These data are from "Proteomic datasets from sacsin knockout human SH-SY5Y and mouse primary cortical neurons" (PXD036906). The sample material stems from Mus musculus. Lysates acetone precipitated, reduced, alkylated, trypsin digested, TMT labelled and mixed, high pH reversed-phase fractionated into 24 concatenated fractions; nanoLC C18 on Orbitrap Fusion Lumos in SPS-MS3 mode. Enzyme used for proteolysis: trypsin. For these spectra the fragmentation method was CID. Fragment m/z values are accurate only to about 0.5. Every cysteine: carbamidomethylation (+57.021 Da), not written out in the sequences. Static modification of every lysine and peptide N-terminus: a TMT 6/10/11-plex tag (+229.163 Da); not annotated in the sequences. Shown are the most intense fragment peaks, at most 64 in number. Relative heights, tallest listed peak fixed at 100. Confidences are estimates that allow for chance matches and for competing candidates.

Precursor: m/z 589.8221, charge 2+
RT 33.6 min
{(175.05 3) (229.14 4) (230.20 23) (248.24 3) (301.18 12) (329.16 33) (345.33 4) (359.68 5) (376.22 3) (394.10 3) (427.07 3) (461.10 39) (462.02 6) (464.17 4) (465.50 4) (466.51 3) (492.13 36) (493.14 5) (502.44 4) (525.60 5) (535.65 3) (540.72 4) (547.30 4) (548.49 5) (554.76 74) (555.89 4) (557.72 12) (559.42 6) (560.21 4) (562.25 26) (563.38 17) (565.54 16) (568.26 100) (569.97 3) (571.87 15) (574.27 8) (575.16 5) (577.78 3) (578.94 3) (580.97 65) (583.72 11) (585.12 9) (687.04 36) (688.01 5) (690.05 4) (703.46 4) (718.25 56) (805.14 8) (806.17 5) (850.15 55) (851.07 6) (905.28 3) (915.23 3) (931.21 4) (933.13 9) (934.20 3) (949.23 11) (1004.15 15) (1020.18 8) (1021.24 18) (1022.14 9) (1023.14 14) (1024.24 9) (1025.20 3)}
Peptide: VYPESQAR
Est. probability: 99%
Mods: only the fixed ones
Formula: C49[13C]4H84N13[15N]O16
Calculated monoisotopic mass: 1177.6294 Da
Precursor mass error: +0.2 ppm
Cleavages seen: 6 of 7
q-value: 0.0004
Protein match: Follistatin-related protein 5 (Fstl5, Q8BFR2)
Residues: 345-352
Measured neutral mass: 1177.630 Da
Residues the ladder does not order: P3-E4
Peak labels: [(580.97, "p-H2O++"), (718.25, "b4"), (850.15, "y7"), (461.10, "y4"), (687.04, "y6"), (492.13, "b2"), (329.16, "b1"), (1004.15, "b7"), (301.18, "a1"), (933.13, "b6"), (805.14, "b5"), (462.02, "y4 isotope"), (851.07, "y7 isotope"), (688.01, "y6 isotope"), (806.17, "b5 isotope"), (493.14, "b2 isotope"), (464.17, "a2"), (934.20, "b6 isotope"), (905.28, "a6"), (915.23, "b6-H2O"), (175.05, "y1")]